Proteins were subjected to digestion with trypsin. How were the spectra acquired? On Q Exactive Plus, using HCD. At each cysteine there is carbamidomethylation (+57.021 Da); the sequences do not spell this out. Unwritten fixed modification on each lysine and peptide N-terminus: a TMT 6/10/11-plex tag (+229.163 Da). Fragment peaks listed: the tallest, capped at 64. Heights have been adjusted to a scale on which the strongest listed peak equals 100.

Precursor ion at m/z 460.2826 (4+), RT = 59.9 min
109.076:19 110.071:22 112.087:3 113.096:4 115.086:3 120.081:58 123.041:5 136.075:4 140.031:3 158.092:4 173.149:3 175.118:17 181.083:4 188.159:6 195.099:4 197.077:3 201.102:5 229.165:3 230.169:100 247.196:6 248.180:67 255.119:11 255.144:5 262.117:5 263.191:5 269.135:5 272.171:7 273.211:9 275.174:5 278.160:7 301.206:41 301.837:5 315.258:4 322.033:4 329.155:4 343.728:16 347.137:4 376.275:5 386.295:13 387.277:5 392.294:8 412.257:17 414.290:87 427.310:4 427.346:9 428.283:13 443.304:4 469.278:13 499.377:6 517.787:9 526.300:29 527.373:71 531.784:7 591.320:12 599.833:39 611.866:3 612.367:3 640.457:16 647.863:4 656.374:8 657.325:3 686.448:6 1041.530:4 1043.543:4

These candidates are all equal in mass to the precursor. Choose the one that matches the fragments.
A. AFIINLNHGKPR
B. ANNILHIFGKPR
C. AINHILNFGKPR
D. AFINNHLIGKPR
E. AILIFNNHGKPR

Which one? E, AILIFNNHGKPR.

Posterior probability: 99%
Fragment matches: 110.071 = Imm-H; 112.087 = Imm-R-NH3; 120.081 = Imm-F; 158.092 = y1-NH3; 175.118 = y1; 230.169 = tag ion; 255.144 = y2-NH3; 262.117 = internal FN; 272.171 = y2; 273.211 = a1; 275.174 = y5^3+; 301.206 = b1; 343.728 = y4^2+; 386.295 = a2; 412.257 = y5^2+; 414.290 = b2; 469.278 = y6^2+; 499.377 = a3; 517.787 = y7-NH3^2+; 526.300 = y7^2+; 527.373 = b3; 591.320 = y8-NH3^2+; 599.833 = y8^2+; 640.457 = b4; 647.863 = y9-NH3^2+; 656.374 = y9^2+; 686.448 = y4